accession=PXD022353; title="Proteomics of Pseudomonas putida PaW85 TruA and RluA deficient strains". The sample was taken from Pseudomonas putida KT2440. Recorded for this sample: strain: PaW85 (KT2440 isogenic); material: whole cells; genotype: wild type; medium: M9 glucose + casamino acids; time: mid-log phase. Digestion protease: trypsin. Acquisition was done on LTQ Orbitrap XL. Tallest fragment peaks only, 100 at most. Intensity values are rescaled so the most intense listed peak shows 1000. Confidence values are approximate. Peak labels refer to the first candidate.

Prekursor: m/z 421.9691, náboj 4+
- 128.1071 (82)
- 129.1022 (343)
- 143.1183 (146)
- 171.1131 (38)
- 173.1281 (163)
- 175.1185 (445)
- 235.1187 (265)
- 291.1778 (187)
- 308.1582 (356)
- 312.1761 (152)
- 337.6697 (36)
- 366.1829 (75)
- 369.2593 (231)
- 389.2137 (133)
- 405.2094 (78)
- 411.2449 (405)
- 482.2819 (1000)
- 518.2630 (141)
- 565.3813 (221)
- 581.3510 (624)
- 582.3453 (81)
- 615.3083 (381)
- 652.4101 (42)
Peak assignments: y1 +R 175.1185, y2 +H 312.1761, y3 +V 411.2449, y4 +A 482.2819, y5 +V 581.3510, y5++ 291.1778, a2 173.1281, int(GI-CO) 143.1183, int(GI) 171.1131
Likeliest peptide: VTYHNMTSGIVAVHR
Match probability: 90%
Also possible: none
Elemental formula: C73H117N23O21S
Monoisotopic mass: 1683.8515 Da
Error: -2.5 ppm
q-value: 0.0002
From protein: Ubiquinone/menaquinone biosynthesis C-methyltransferase UbiE (ubiE, Q88D17)
Protein's organism: Pseudomonas putida
Stretches of unproven order: V1-I10